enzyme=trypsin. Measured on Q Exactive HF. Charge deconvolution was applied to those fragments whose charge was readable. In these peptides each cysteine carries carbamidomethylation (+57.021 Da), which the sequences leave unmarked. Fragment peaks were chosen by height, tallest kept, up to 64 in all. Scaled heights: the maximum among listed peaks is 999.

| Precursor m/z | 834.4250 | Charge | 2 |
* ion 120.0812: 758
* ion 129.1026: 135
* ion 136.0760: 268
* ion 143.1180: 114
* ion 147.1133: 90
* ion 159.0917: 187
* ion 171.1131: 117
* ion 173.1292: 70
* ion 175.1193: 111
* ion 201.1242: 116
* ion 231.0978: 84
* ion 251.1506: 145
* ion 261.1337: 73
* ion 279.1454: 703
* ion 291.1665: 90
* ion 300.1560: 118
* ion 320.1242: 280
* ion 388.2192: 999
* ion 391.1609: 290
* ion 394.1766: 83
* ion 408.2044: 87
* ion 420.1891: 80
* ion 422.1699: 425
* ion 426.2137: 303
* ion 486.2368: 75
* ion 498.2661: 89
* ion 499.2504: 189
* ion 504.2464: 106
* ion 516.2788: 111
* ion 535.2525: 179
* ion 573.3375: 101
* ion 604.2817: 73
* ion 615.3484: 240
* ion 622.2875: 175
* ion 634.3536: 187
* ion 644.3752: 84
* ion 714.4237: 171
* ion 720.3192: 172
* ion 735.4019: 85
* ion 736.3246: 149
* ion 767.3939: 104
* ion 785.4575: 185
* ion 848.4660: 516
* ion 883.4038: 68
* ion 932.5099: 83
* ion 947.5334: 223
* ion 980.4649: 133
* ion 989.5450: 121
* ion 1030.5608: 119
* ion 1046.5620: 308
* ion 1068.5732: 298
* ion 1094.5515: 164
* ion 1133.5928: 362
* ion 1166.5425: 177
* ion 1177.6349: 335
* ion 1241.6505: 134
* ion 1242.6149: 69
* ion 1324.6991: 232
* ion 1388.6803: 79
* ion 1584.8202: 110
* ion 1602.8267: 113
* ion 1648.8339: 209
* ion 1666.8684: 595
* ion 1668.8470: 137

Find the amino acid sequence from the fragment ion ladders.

At charge 2+, a precursor m/z of 834.4250 gives a neutral mass of 1666.835 Da.

y series, read from the C-terminus, starting from water plus a proton (19.018):
y1 147.1133: +128.0955 = K
y3 291.1665: +144.0532 = possibly G + S
y4 388.2192: +97.0527 = P
y5 516.2788: +128.0596 = Q
y6 615.3484: +99.0696 = V
y7 714.4237: +99.0753 = V
y8 785.4575: +71.0338 = A
y9 932.5099: +147.0524 = F
y10 989.5450: +57.0351 = G
y11 1046.5620: +57.0170 = G
y12 1133.5928: +87.0308 = S
Interval from the last y ion to the full peptide (MH+): 534.25 = a stretch that the mass alone does not identify

b ladder, starting at 1.007 for a proton, read from the N-terminus:
b ion 422.1699: +421.1626 = a stretch that the mass alone does not identify
b ion 535.2525: +113.0826 = L/I
b ion 622.2875: +87.0350 = S
b ion 736.3246: +114.0371 = possibly N, or G + G
b ion 883.4038: +147.0792 = F

What the steps support is <421.1626>LSGGFAVVQP<144.0532>K; they leave the rest open. Each L may be isoleucine.

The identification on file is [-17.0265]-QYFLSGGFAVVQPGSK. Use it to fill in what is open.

421.1626: [-17.0265]-QYF, 421.164 by calculation
144.0532: GS, 144.053 by calculation
The peptide's calculated mass is 1666.836 Da.

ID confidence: very strong
Interpreted peaks:
- 120.08: Imm-F
- 129.10: y1-18
- 136.08: Imm-Y
- 143.12: int(AV-28)
- 147.11: y1
- 171.11: int(AV)
- 173.13: int(LS-28)
- 201.12: int(LS)
- 291.17: y3
- 388.22: y4
- 394.18: a3
- 422.17: b3
- 498.27: y5-18
- 499.25: y5-17
- 516.28: y5
- 535.25: b4
- 604.28: b5-18
- 615.35: y6
- 622.29: b5
- 714.42: y7
- 736.32: b7
- 785.46: y8
- 883.40: b8
- 932.51: y9
- 989.55: y10
- 1046.56: y11
- 1133.59: y12